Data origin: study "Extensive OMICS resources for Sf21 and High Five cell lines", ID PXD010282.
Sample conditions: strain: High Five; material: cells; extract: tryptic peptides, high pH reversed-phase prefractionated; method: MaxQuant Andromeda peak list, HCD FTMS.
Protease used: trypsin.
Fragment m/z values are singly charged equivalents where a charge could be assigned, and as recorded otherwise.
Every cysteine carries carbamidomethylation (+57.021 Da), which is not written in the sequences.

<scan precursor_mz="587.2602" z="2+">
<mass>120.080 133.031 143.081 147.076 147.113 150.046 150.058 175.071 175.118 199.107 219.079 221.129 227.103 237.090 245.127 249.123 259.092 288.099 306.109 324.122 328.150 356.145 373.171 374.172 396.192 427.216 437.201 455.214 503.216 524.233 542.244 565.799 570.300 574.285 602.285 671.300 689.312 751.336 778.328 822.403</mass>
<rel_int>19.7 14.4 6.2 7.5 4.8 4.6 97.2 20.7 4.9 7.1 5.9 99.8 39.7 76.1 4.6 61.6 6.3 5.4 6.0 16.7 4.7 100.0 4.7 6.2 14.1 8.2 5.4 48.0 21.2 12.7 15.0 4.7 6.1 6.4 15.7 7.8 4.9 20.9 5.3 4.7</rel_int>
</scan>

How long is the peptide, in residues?
Residues: 10.

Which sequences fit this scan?
1. TFFPEEVSSM | near certain, 99%

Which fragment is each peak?
120.080 [imm. F], 147.076 [int(SS-CO)], 150.058 [y1], 175.071 [int(SS)], 199.107 [int(PE-CO)], 219.079 [y2-H2O], 221.129 [a2], 227.103 [int(PE)], 237.090 [y2], 245.127 [int(FP)], 249.123 [b2], 259.092 [int(EE)], 306.109 [y3-H2O], 324.122 [y3], 356.145 [int(PEE)], 374.172 [int(FPE)], 396.192 [b3], 455.214 [int(PEEV)], 503.216 [int(FPEE)], 542.244 [int(PEEVS)], 751.336 [b6], 778.328 [y7]